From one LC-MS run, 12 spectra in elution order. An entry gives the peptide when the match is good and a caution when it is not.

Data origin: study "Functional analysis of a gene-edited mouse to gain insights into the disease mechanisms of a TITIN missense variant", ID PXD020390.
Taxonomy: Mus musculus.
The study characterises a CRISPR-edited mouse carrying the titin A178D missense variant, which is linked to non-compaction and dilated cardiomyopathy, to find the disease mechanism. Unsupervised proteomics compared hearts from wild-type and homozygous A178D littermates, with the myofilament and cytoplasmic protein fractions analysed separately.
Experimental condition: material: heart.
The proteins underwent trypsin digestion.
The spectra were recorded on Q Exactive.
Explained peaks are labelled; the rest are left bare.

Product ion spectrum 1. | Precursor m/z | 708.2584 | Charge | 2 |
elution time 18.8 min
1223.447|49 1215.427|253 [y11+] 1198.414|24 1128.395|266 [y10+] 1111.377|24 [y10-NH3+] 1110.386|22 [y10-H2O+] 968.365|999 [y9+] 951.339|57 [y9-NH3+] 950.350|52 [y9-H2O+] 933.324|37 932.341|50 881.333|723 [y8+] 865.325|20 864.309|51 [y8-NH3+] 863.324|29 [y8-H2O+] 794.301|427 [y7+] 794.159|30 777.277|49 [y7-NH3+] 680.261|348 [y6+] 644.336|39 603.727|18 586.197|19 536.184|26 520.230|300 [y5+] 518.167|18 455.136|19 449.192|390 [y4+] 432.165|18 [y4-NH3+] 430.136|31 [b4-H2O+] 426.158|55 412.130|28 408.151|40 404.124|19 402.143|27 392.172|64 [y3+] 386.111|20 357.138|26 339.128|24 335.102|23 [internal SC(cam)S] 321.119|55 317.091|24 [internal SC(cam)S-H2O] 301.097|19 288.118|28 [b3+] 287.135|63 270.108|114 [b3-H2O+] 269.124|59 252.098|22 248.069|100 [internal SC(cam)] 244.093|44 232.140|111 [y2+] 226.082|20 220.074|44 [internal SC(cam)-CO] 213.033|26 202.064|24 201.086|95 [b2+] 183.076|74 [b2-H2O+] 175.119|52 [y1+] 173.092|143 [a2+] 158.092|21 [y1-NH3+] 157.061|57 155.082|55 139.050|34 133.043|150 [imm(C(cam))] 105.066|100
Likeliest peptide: EASC(cam)SSNC(cam)AGC(cam)GR
Estimated probability: 0.99
Calculated monoisotopic mass: 1414.5024 Da | Precursor mass error: -0.1 ppm

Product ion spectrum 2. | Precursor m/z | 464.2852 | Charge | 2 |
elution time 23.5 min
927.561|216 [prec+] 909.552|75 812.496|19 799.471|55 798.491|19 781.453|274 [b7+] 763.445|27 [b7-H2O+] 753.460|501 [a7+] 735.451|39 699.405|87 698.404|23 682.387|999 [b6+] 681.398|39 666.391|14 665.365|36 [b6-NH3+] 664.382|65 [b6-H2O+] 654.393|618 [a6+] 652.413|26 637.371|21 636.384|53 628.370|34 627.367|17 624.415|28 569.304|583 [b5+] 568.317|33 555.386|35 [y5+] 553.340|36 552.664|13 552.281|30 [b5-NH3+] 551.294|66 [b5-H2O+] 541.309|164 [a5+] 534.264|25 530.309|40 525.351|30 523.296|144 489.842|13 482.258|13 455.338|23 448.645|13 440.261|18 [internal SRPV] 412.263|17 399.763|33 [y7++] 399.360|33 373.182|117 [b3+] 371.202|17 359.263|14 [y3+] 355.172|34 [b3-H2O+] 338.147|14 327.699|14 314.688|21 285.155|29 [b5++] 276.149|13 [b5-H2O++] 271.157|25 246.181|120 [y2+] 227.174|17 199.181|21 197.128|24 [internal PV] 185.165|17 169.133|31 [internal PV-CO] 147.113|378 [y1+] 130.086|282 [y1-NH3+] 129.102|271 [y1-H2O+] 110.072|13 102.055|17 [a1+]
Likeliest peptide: ESRPVIVK
Estimated probability: 0.99
Calculated monoisotopic mass: 926.5549 Da | Precursor mass error: +1.0 ppm | From protein: Titin (Ttn, A2ASS6) | Taxon: Mus musculus

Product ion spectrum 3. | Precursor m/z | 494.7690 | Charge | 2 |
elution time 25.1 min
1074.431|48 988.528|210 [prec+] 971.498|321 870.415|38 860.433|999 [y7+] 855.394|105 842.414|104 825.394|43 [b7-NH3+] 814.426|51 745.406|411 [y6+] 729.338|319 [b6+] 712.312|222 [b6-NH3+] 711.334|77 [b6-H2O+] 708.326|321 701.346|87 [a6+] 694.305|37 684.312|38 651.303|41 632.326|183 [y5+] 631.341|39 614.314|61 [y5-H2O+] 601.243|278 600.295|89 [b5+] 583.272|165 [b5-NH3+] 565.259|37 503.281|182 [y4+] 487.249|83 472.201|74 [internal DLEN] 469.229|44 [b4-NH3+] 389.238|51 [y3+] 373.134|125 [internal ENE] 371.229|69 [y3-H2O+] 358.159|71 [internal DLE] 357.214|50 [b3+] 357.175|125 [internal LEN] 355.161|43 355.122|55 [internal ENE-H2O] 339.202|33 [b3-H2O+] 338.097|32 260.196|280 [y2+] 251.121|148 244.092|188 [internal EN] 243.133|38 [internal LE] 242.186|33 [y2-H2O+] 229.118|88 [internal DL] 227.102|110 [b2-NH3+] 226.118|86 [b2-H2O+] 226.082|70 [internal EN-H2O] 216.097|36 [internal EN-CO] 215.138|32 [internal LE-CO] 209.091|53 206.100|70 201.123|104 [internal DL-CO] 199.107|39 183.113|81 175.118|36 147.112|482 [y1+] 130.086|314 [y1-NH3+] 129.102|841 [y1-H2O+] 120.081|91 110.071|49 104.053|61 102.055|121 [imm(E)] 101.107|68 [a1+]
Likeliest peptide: KDLENEIK
Estimated probability: 0.99
Calculated monoisotopic mass: 987.5237 Da | Precursor mass error: -0.2 ppm | From protein: Nebulette (Nebl, Q0II04) | Taxon: Mus musculus

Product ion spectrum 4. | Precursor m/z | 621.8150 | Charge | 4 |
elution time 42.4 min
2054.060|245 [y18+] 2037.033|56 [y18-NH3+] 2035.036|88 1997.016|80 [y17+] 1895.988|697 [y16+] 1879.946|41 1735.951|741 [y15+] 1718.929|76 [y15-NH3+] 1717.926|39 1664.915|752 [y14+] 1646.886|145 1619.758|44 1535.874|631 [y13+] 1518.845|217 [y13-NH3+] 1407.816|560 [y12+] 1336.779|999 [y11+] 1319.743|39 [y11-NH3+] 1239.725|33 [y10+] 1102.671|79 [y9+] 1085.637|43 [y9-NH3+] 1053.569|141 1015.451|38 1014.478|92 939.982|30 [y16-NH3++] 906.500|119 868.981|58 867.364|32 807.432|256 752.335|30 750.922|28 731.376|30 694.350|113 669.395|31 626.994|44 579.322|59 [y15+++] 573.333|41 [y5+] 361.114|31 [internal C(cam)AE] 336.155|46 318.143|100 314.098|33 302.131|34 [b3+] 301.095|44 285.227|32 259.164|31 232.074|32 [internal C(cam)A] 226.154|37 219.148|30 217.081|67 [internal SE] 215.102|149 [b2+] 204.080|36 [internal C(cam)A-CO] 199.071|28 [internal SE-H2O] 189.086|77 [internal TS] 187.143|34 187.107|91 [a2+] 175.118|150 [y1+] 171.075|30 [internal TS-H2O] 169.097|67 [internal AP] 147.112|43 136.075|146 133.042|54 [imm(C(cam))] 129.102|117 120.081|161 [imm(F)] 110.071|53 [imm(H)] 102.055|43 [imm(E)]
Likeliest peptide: VDSEGTC(cam)AEQAPHFLLRPTSIR
Estimated probability: 0.99
Calculated monoisotopic mass: 2483.2227 Da | Precursor mass error: +3.3 ppm | From protein: Obscurin (Obscn, A2AAJ9) | Taxon: Mus musculus

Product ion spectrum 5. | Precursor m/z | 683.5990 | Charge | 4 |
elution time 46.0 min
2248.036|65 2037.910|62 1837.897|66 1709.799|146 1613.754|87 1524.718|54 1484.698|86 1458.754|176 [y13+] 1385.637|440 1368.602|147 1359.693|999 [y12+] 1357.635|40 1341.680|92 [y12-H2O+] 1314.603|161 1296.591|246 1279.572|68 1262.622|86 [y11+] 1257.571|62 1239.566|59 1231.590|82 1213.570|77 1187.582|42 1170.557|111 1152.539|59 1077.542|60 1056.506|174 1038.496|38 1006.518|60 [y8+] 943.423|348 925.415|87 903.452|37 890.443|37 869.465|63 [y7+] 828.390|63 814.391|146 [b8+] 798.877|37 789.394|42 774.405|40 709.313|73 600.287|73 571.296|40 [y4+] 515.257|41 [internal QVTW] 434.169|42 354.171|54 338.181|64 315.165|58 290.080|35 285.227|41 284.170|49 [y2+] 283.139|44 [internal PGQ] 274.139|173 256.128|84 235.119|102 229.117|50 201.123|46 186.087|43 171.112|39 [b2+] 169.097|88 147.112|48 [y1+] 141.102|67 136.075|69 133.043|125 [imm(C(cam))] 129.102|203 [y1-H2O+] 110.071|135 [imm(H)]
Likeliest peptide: VAEGQTLDLSC(cam)VVPGQAHAQVTWHK
Estimated probability: 0.90
Calculated monoisotopic mass: 2730.3548 Da | Precursor mass error: +4.4 ppm | From protein: Basement membrane-specific heparan sulfate proteoglycan core protein (Hspg2, Q05793) | Taxon: Mus musculus

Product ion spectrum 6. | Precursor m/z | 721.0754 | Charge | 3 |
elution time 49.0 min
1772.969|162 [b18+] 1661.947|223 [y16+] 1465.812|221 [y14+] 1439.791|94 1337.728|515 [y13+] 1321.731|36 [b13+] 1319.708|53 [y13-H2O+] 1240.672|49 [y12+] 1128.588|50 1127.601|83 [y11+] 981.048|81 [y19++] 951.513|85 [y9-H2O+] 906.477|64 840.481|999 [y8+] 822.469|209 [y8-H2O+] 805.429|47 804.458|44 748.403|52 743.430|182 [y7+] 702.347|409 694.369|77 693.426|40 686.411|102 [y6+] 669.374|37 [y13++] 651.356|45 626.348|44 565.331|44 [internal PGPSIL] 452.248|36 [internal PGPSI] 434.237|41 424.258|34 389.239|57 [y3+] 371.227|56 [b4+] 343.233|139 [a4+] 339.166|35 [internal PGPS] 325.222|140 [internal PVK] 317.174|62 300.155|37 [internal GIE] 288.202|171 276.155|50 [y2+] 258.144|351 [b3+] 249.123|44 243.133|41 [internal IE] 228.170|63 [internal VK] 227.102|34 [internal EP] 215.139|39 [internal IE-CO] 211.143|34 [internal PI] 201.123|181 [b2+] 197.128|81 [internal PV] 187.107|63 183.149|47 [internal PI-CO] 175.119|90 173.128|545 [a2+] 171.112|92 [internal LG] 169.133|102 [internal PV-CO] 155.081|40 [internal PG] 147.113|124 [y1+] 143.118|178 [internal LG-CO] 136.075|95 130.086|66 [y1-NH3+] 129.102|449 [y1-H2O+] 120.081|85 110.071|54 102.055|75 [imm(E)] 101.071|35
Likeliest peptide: SLGIEPVKPIGTEPGPSILEK
Estimated probability: 0.99
Calculated monoisotopic mass: 2160.2042 Da | Precursor mass error: +0.1 ppm | From protein: Cardiomyopathy-associated protein 5 (Cmya5, Q70KF4) | Taxon: Mus musculus

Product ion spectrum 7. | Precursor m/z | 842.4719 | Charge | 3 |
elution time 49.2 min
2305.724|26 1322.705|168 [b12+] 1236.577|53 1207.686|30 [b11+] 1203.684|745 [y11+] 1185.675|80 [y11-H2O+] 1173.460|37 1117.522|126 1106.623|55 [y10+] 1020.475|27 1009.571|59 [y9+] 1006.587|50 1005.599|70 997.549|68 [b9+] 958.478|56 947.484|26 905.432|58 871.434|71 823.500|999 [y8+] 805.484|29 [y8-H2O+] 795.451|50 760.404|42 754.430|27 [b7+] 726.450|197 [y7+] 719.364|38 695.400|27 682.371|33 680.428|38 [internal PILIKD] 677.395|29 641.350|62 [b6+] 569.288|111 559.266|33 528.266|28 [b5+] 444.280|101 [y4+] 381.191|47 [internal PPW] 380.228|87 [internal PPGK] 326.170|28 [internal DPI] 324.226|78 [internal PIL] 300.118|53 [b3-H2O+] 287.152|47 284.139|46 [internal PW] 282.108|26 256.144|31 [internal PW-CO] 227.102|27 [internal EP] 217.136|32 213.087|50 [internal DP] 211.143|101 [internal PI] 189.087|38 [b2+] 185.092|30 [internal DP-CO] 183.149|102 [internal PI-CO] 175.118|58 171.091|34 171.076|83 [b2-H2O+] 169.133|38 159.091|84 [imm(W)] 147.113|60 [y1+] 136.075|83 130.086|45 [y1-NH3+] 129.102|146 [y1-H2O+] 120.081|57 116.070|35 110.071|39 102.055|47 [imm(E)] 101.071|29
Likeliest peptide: STEPILIKDPIDPPWPPGKPTVK
Estimated probability: 0.99
Calculated monoisotopic mass: 2524.3941 Da | Precursor mass error: -0.1 ppm | From protein: Titin (Ttn, A2ASS6) | Taxon: Mus musculus

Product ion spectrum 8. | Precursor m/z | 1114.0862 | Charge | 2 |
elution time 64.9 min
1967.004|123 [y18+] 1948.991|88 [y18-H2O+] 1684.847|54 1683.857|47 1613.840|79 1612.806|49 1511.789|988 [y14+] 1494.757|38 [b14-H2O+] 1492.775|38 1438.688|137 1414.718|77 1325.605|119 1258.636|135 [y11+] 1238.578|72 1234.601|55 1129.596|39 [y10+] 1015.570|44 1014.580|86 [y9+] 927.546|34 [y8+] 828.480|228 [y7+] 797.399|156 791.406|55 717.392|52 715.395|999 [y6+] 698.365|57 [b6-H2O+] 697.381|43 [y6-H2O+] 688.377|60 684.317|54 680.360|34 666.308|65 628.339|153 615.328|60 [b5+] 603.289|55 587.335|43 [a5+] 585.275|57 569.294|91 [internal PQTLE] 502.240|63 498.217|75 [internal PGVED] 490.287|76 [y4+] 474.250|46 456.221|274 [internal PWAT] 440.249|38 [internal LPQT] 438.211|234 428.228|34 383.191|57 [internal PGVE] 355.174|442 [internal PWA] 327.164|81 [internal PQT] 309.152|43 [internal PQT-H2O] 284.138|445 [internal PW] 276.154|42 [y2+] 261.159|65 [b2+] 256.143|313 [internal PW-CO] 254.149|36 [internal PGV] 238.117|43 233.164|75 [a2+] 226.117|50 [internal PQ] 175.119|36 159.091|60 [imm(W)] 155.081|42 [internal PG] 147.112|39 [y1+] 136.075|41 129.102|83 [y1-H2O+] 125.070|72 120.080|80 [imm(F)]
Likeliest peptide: FLPWATPGVEDSVLPQTLEK
Estimated probability: 0.99
Calculated monoisotopic mass: 2226.1572 Da | Precursor mass error: +0.3 ppm | From protein: Striated muscle-specific serine/threonine-protein kinase (Speg, Q62407) | Taxon: Mus musculus
Apparently also in the isolation window: DLYANNVLSGGTTMYPGIADR (2+, m/z 1114.54): 175.119 y1+; 628.339 y6+; 791.406 y7+; 1238.578 y12+; 1325.605 y13+; 1438.688 y14+

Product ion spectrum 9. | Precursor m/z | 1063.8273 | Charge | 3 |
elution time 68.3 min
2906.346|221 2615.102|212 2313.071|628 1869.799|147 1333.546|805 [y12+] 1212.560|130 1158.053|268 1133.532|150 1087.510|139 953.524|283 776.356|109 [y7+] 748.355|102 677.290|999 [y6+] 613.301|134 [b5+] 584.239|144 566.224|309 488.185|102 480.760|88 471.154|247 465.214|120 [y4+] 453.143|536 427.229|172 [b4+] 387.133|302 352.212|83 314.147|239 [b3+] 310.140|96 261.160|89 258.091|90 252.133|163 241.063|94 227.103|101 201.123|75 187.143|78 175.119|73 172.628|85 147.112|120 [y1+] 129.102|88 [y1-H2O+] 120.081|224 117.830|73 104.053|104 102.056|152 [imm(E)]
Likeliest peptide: AQNLWGESTC(cam)AAELLVLPEDTDVPDASC(cam)K
Estimated probability: 0.90
Calculated monoisotopic mass: 3188.4642 Da | Precursor mass error: -1.3 ppm | From protein: Titin (Ttn, A2ASS6) | Taxon: Mus musculus

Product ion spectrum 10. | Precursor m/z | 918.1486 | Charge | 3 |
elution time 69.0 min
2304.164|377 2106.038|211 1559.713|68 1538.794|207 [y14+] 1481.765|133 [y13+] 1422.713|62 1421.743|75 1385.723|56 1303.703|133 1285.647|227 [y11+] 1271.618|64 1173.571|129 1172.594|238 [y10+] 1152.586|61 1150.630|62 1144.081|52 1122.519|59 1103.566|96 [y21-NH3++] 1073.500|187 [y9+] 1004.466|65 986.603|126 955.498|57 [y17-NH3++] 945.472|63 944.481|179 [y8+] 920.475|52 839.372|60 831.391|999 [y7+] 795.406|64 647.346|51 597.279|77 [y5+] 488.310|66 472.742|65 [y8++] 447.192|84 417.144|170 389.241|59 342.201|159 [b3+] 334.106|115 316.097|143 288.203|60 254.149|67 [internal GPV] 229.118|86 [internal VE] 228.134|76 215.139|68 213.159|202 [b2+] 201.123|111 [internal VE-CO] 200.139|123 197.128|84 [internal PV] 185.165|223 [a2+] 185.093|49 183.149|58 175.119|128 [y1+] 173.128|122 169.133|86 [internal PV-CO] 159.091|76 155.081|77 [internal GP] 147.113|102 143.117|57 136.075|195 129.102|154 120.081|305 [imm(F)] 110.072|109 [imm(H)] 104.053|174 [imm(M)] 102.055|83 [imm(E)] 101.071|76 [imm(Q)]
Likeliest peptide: LVEMGPAGAQFLGPVIVEIPHFGSMR
Estimated probability: 0.90
Calculated monoisotopic mass: 2751.4240 Da | Precursor mass error: -0.0 ppm | From protein: Ankyrin-3 (Ank3, G5E8K5) | Taxon: Mus musculus

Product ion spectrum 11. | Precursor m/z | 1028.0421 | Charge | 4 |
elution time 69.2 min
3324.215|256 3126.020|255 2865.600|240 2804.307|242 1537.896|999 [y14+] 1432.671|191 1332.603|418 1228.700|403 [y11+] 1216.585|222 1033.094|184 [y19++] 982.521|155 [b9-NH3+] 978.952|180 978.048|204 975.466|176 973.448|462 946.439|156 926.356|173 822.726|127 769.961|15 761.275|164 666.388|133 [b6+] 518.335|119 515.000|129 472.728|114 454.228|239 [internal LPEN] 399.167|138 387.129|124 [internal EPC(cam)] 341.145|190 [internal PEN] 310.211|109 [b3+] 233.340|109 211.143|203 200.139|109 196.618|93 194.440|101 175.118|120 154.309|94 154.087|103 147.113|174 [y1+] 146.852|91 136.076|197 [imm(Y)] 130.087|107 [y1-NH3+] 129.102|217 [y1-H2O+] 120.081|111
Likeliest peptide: VLPENIYGIGEPC(cam)ETSDAVLVSEVPLVPTKLEVVDVTK
Estimated probability: 0.60

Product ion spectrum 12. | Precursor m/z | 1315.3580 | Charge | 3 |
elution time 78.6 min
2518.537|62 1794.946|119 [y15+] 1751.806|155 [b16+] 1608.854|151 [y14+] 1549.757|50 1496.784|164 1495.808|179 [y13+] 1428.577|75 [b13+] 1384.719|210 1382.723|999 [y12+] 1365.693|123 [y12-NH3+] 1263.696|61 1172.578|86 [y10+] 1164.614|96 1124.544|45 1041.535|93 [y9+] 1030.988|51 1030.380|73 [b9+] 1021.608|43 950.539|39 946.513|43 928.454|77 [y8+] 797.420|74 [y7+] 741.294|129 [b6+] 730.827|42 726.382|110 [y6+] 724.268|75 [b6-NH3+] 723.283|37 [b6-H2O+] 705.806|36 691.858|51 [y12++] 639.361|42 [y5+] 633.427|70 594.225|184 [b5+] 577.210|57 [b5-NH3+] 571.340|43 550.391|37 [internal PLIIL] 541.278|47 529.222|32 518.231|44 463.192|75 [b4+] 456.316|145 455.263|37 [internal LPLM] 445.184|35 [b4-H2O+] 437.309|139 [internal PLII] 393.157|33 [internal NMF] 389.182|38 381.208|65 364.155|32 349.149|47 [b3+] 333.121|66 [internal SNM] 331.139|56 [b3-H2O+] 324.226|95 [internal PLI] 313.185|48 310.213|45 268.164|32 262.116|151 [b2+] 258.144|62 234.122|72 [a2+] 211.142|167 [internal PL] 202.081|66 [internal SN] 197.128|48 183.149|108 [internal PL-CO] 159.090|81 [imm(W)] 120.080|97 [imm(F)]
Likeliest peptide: NFSNMFSSDPLSTPLIILTAWLLPLMLMASQNHLK
Estimated probability: 0.90
Calculated monoisotopic mass: 3943.0450 Da | Precursor mass error: +1.8 ppm
Apparently also in the isolation window: TVGMVAGDEESYEVFADLFDPVIK (2+, m/z 1316.13): 258.144 b3+; 389.182 b4+; 456.316 y4+; 571.340 y5+; 946.513 y8+; 1164.614 y10+